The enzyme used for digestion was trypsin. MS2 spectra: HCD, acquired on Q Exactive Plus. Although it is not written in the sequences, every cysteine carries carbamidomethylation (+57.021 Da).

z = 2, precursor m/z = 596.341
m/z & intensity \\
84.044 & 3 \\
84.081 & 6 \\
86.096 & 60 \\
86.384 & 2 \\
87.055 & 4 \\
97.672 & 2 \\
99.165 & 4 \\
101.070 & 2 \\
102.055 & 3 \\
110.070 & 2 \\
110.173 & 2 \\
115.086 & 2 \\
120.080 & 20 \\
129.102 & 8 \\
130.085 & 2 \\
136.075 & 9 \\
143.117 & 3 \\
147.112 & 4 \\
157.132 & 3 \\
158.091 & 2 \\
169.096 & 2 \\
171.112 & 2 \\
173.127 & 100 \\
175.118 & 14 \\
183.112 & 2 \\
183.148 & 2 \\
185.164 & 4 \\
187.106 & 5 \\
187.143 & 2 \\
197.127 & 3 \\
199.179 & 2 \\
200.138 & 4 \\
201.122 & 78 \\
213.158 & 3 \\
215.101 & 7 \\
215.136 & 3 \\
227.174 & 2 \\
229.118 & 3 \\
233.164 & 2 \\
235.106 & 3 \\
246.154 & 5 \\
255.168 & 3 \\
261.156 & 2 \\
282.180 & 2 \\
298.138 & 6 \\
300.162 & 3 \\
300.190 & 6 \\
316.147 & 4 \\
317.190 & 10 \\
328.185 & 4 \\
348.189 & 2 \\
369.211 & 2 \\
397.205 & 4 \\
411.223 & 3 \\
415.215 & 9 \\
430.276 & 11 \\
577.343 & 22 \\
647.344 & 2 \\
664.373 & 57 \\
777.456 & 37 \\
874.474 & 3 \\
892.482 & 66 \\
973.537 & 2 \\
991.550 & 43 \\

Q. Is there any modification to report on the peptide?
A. No reportable modification.

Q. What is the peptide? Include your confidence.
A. SLVDLSFIAAR
Posterior probability: 0.99

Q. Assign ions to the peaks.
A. imm L/I 86.096, imm F 120.080, y(1)-NH3 158.091, a(2) 173.127, y(1) 175.118, b(2)-H2O 183.112, LV-CO internal 185.164, VD-CO internal 187.106, b(2) 201.122, LV internal 213.158, VD internal 215.101, DL internal 229.118, FI-CO internal 233.164, SF internal 235.106, y(2) 246.154, FI internal 261.156, b(3)-H2O 282.180, DLS-H2O internal 298.138, y(3)-NH3 300.162, b(3) 300.190, DLS internal 316.147, y(3) 317.190, LVD internal 328.185, LSF internal 348.189, b(4)-H2O 397.205, b(4) 415.215, y(4) 430.276, y(5) 577.343, y(6)-NH3 647.344, y(6) 664.373, y(7) 777.456, y(8)-H2O 874.474, y(8) 892.482, y(9)-H2O 973.537, y(9) 991.550

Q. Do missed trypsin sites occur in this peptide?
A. No site was missed.